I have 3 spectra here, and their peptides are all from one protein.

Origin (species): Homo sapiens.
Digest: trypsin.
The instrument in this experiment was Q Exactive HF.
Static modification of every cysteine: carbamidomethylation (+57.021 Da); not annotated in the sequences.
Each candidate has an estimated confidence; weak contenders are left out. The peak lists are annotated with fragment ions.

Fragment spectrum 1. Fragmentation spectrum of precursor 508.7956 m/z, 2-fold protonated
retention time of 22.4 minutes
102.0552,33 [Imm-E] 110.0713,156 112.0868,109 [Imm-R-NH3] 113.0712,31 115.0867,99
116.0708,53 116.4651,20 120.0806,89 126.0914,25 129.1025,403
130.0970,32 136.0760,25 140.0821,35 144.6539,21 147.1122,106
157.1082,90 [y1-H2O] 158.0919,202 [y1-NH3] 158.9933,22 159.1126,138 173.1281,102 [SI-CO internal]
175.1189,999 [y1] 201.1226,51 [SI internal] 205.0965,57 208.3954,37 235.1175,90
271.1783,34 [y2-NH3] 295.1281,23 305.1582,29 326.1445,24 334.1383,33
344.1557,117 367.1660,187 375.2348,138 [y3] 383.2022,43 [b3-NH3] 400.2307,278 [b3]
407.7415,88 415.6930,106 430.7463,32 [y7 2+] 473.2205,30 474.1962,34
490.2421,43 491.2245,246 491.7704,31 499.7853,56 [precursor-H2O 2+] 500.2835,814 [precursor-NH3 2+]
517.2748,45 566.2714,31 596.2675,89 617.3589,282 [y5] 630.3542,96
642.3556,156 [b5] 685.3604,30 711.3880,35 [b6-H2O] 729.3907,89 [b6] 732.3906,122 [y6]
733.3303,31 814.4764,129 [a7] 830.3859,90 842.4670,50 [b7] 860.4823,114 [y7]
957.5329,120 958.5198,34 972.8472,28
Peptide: RKDIESIR
ID confidence: 99%

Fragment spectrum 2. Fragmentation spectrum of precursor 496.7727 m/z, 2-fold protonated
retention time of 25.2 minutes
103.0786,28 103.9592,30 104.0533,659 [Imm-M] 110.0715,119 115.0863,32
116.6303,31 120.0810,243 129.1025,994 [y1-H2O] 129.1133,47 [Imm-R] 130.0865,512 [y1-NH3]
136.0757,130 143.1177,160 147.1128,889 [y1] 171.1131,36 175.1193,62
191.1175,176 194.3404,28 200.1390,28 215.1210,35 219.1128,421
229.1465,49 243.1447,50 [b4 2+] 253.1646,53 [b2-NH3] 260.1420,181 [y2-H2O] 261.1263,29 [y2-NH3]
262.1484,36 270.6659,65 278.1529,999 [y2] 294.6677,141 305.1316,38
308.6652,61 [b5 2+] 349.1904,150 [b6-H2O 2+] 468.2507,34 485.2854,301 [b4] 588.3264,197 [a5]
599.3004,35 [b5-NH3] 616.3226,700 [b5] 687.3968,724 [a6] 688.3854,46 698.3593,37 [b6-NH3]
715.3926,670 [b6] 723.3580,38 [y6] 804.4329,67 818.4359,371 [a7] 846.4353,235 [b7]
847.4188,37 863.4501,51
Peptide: LRSQMVMK
ID confidence: 99%

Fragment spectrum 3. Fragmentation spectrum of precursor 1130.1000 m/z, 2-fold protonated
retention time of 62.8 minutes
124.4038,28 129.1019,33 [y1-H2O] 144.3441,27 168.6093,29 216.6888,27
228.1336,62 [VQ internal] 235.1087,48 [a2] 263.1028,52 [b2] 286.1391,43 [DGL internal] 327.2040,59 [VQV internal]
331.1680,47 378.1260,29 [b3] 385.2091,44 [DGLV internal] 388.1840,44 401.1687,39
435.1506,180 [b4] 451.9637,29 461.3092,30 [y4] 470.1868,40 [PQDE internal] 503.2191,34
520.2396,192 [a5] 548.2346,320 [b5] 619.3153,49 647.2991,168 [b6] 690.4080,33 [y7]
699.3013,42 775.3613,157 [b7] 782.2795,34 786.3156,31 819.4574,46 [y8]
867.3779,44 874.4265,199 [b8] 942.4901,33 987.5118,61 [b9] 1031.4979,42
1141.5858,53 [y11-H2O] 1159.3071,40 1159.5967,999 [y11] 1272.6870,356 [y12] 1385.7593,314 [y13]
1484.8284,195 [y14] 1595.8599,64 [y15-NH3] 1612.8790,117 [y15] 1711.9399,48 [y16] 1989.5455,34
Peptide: DFDGLVQVIIPQDESAASVKK
ID confidence: 99%

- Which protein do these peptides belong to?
  Aspartate--tRNA ligase, mitochondrial (DARS2, Q6PI48).

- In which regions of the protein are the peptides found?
  DFDGLVQVIIPQDESAASVKK (85-105), LRSQMVMK (189-196), RKDIESIR (381-388).

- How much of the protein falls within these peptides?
  Together they cover 37 out of 645 residues (6%).